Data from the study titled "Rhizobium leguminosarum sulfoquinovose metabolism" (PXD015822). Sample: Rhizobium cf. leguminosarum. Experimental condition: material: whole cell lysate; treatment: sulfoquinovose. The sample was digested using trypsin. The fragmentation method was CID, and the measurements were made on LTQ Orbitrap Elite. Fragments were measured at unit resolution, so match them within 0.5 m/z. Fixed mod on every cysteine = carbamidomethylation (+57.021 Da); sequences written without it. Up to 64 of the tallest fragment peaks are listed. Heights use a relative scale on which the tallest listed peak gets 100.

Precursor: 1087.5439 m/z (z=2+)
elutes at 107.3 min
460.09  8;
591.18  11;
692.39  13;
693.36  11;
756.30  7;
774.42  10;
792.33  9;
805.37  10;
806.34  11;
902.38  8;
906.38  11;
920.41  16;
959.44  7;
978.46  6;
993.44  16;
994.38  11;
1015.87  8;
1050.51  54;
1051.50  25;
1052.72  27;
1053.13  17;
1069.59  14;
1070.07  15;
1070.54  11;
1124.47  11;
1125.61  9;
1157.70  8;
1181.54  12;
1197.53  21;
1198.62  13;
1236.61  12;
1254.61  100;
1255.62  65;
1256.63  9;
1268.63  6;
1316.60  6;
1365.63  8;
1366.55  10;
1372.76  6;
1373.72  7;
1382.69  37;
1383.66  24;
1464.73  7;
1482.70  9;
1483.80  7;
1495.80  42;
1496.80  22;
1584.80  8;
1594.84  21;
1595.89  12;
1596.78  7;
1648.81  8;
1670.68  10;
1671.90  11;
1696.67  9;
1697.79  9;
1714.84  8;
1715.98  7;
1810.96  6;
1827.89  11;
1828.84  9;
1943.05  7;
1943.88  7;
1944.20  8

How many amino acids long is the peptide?
It has 20 residues.

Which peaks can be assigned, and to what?
y4 at 460.09, y5 at 591.18, y6 at 692.39, b7-H2O at 774.42, b7 at 792.33, y7 at 805.37, b8-H2O at 902.38, y8 at 906.38, b8 at 920.41, b9-H2O at 959.44, y9 at 993.44, y9+i at 994.38, y10 at 1050.51, y10+i at 1051.50, b10 at 1124.47, b10+i at 1125.61, b11 at 1181.54, y11 at 1197.53, y11+i at 1198.62, y12-H2O at 1236.61, y12 at 1254.61, y12+i at 1255.62, b12 at 1268.63, y13-NH3 at 1365.63, y13 at 1382.69, y13+i at 1383.66, b14-H2O at 1464.73, b14 at 1482.70, b14+i at 1483.80, y14 at 1495.80, y14+i at 1496.80, y15 at 1594.84, y15+i at 1595.89, b16 at 1714.84, b16+i at 1715.98, b17-NH3 at 1810.96, b17 at 1827.89, b17+i at 1828.84, b18 at 1943.05, b18+i at 1943.88

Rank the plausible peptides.
1) YSTEVVLQGFGSTLTMLDGR (0.99)

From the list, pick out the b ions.
b7, b8, b10, b11, b12, b14, b16, b17 and b18.